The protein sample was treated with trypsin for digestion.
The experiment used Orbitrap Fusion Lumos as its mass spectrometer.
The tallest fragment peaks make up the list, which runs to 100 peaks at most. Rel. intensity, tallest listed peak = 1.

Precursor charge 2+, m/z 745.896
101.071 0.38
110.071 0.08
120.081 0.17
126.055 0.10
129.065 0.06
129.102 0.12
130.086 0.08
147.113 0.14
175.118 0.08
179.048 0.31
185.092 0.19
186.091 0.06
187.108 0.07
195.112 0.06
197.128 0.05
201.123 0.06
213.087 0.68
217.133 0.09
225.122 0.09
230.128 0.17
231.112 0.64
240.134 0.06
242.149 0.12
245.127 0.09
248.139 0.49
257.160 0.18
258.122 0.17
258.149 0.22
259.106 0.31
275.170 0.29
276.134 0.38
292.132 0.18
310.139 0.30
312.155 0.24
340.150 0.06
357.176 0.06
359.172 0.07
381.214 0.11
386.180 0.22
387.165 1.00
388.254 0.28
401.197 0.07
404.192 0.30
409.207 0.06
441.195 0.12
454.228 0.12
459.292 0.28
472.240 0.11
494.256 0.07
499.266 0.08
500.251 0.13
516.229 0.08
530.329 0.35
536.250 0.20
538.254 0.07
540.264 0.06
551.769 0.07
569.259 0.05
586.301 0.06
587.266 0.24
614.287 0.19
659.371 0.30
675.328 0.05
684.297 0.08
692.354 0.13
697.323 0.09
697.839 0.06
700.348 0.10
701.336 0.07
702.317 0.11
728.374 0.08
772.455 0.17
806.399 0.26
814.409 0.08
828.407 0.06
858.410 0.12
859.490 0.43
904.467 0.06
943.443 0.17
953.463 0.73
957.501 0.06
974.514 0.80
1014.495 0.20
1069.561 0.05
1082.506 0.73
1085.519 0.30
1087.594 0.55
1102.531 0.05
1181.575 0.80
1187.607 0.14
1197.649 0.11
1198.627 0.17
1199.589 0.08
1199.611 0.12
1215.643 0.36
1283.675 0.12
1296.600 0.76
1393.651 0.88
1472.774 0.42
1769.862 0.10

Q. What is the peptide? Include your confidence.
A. QFQLDSLEAALQK (99%)

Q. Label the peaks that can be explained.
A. y1 (147.113); y2 (275.170); y3 (388.254); y4 (459.292); y5 (530.329); y6 (659.371); y7 (772.455); y8 (859.490); y9 (974.514); y10 (1087.594); b2 (276.134); b3 (404.192); y1-H2O (129.102); y1-NH3 (130.086); y2-H2O (257.160); y11-H2O (1197.649); b2-H2O (258.122); b2-NH3 (259.106); b3-H2O (386.180); b3-NH3 (387.165); b4-H2O (499.266); b4-NH3 (500.251); b5-H2O (614.287); b7-H2O (814.409); b8-H2O (943.443); b9-H2O (1014.495); b10-H2O (1085.519); b11-NH3 (1199.589); a1 (101.071); a2 (248.139); int SL (201.123); int QL (242.149); int QLD (357.176); Imm-F (120.081)

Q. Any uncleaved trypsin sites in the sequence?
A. No, none.

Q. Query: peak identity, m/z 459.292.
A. m/z 459.292 = y4; the last 4 residues (ALQK), charge 1+.

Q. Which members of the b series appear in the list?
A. b2 and b3.